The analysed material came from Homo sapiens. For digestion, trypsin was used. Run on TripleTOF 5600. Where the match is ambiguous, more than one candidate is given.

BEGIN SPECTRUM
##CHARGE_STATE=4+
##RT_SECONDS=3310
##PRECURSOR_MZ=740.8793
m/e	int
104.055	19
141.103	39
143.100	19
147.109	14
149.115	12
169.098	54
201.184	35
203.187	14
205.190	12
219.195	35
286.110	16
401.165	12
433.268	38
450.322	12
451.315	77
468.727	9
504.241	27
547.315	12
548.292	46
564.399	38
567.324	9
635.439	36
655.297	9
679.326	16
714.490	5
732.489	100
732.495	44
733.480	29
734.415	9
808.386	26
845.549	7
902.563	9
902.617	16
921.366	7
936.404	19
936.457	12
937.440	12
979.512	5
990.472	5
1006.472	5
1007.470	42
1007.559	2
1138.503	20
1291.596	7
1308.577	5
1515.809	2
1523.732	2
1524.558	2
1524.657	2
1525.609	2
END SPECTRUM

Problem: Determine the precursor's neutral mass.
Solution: 2959.488 Da, where the mass equals 4 times (m/z − 1.00728).

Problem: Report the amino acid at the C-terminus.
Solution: Lysine, i.e. K.

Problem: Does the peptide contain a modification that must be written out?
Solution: Yes. On the peptide: an iTRAQ 8-plex tag on the N-terminus and an iTRAQ 8-plex tag on K22.

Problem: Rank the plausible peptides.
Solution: (itraq8)-QDMEQAMTSSEMANSLGLPALK(itraq8) - very high, 99%

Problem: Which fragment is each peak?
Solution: 104.06 M immonium; 141.10 int. PA-CO; 169.10 int. PA; 433.27 b1; 451.32 y1; 548.29 b2; 564.40 y2; 635.44 y3; 679.33 b3; 732.49 y4; 808.39 b4; 936.46 b5; 1007.47 b6; 1138.50 b7; 1308.58 b9-H2O; 1524.66 b11-H2O; 1525.61 b11-NH3